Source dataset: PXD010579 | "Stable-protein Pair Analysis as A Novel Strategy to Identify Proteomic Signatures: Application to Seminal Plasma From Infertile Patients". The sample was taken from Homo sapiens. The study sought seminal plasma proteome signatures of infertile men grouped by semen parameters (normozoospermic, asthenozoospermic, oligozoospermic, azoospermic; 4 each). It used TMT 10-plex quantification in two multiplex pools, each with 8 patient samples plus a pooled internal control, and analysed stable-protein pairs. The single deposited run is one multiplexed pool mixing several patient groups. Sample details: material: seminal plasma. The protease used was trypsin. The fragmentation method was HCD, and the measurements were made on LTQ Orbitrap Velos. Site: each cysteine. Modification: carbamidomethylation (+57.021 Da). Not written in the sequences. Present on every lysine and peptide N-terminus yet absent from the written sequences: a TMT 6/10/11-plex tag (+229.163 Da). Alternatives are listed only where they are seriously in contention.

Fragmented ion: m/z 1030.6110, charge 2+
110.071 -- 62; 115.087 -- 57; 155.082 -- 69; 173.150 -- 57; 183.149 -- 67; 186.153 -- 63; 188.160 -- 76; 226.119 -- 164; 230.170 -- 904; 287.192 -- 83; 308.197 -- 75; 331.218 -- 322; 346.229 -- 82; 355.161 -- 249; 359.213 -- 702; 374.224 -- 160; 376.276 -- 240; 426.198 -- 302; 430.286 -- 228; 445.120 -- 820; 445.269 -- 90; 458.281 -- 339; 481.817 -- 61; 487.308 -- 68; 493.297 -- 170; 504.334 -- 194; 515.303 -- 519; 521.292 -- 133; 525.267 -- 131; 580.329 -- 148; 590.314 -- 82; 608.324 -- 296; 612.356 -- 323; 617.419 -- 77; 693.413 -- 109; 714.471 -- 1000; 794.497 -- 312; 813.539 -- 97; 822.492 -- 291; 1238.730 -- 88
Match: EVGPPLPQEAVPLQK [confident, 99%]
PTMs: only the fixed ones | Molecular formula: C89[13C]8H160N20[15N]2O26 | Share of listed intensity explained: 72% | Protein's organism: Homo sapiens | Neutral mass: 2059.207 Da
Identified fragments:
int. GP 155.082
int. PQ 226.119
intact tag 230.170
int. PPL 308.197
a1 331.218
int. PQE 355.161
b1 359.213
y1 376.276
int. PQEA 426.198
a2 430.286
b2 458.281
a3 487.308
y2 504.334
b3 515.303
int. PQEAV 525.267
b4 612.356
y3 617.419
y4 714.471
a6 794.497
y5 813.539
b6 822.492
y9 1238.730